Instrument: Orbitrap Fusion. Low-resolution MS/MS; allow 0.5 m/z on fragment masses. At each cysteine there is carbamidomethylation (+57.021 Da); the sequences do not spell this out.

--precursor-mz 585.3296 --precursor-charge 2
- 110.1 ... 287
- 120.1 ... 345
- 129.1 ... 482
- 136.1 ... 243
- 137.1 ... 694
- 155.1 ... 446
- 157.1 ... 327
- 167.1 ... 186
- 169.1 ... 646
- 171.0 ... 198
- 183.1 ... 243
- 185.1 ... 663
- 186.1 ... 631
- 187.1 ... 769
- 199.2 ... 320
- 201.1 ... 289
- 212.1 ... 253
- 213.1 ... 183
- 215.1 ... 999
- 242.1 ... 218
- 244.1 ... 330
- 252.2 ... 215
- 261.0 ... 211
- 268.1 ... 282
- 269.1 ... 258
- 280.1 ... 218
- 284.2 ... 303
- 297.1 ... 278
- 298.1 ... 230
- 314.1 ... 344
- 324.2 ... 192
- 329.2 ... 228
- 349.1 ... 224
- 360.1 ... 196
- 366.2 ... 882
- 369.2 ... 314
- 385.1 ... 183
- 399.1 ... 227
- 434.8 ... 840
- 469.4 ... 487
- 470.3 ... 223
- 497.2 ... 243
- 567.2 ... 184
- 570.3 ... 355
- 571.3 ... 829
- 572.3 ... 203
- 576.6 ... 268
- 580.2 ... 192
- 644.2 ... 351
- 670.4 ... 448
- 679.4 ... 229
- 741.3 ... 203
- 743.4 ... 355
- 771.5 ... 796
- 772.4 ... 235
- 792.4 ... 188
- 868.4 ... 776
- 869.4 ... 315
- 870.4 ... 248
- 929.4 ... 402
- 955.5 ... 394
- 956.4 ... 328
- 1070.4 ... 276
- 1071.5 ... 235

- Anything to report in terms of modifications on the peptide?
  Yes, it has a heavy SILAC label on K11.

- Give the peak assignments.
  137.1 y1-H2O, 155.1 y1, 187.1 a2, 215.1 b2, 268.1 y2, 284.2 b3-H2O, 369.2 y3, 399.1 b4, 434.8 y8++, 470.3 y4, 571.3 y5, 572.3 y5 iso1, 670.4 y6, 771.5 y7, 772.4 y7 iso1, 868.4 y8, 869.4 y8 iso1, 955.5 y9, 1070.4 y10, 1071.5 y10 iso1

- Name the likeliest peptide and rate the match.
  1) VDSPTVTTTLK(+8.01) [0.99]

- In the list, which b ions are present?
  b2 and b4.

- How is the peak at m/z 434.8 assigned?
  The m/z 434.8 peak is y8++, meaning the last 8 residues (PTVTTTLK), charge 2+.

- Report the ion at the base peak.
  The identity of the m/z 215.1 peak is b2: the first 2 residues (VD), charge 1+.